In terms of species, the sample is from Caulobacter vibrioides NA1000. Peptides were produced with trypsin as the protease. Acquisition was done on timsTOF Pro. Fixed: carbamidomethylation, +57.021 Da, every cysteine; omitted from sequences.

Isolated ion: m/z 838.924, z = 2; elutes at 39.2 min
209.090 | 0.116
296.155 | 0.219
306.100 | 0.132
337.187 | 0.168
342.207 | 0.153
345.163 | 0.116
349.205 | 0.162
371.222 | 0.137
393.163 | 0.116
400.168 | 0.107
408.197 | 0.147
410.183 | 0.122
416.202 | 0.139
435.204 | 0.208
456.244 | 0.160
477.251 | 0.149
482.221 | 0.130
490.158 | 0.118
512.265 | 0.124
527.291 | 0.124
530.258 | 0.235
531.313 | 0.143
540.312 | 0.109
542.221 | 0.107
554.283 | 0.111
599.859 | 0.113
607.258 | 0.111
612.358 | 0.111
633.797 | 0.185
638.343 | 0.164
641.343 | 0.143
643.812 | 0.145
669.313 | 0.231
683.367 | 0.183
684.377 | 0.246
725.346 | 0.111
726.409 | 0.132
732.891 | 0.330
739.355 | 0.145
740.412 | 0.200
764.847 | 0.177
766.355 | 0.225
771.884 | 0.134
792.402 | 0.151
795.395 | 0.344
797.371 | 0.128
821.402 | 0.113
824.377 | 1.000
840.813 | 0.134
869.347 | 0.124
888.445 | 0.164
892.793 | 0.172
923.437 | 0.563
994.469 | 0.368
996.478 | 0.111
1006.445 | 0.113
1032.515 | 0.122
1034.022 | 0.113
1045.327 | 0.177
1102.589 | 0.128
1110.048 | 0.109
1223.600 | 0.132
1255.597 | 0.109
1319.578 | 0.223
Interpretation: ALEAANIAVGANFMER (strong)
Mods: none
Cleavages seen: 6 of 15
Source protein: AcrB-family cation/multidrug efflux pump (CCNA_02809, A0A0H3CBK5)
Organism: Caulobacter vibrioides
Measured neutral mass: 1675.833 Da
Order taken from the database: A1-A5, G10-F13, M14-R16
Interpreted peaks: 296.155 = b3-H2O, 435.204 = y3, 456.244 = b5, 554.283 = y10++, 683.367 = b7, 824.377 = y7, 923.437 = y8, 994.469 = y9